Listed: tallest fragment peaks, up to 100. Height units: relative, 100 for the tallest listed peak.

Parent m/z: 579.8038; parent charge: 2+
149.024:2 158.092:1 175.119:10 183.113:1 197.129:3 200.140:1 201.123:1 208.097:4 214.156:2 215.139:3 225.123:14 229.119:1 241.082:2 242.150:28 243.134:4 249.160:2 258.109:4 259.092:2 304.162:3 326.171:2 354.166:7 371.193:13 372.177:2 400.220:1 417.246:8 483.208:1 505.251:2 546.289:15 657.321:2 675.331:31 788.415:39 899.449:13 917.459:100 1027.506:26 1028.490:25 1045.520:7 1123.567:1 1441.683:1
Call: LQEIEELER
Conf.: 0.99
Not ruled out: none
Mass error: +0.2 ppm; Intensity explained: 94%; Bond coverage: 8 of 8; Organism: Mus musculus; Measured neutral mass: 1157.593 Da; Order not shown by the fragments: none
Peak labels: 158.092 = y1-17, 175.119 = y1, 214.156 = a2, 215.139 = EI-28 internal, 225.123 = b2-17, 241.082 = EE-18 internal, 242.150 = b2, 243.134 = EI internal, 258.109 = QE internal, 259.092 = EE internal, 304.162 = y2, 354.166 = b3-17, 371.193 = b3, 372.177 = EIE internal, 400.220 = y3-17, 417.246 = y3, 546.289 = y4, 657.321 = y5-18, 675.331 = y5, 788.415 = y6, 899.449 = y7-18, 917.459 = y7, 1027.506 = y8-18, 1028.490 = y8-17, 1045.520 = y8

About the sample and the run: Sample from Mus musculus. Sample details: material: RNA pull-down eluate from differentiated neuronal cell lysate; extract: desthiobiotinylated RNA affinity purification. The enzyme used for digestion was trypsin. Analysis was carried out on Q Exactive HF. Fragments with a clear isotope pattern were recalculated as singly charged ions.